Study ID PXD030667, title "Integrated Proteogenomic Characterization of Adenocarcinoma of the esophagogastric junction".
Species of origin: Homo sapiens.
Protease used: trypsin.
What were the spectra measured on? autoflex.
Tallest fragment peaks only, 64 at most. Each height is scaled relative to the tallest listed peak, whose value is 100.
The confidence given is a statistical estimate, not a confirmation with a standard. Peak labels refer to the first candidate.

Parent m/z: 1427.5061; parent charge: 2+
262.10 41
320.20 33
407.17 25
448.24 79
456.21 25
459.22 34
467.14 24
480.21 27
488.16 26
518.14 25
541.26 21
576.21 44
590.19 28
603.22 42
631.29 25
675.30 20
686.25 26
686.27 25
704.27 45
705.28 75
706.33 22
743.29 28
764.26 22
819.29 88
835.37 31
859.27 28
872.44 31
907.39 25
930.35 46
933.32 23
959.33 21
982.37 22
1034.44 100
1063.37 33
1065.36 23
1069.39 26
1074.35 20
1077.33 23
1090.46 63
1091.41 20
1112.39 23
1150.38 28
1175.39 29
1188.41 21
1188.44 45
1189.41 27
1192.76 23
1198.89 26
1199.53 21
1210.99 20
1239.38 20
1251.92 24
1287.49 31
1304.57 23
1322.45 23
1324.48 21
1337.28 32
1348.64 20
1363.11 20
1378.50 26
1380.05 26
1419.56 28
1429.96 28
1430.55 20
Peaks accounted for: 448.24 = y4, 706.33 = y6 +EE, 835.37 = y7 +E, 1188.44 = y10 +GT(ph)D, 1287.49 = y11 +V, 576.21 = b5, 704.27 = b6 +Q, 819.29 = b7 +D, 1063.37 = b9 +ED, 1090.46 = y10-98, 1304.57 = y12-98, 686.27 = b6-18, 930.35 = b8-18, 1175.39 = b10-17, 1378.50 = prec-98^2+, 488.16 = int QDED
ID: TEDTEQDEDEEMDVGT(ph)DEEEETAK - 90%
PTMs: phosphorylation on T16; Elemental formula: C107H165N26O61PS; Intensity explained: 33%; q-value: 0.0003; Protein match: Endoplasmin (HSP90B1, P14625); Taxon: Homo sapiens; Measured neutral mass: 2852.998 Da; Peptide ends: one end was not made by the enzyme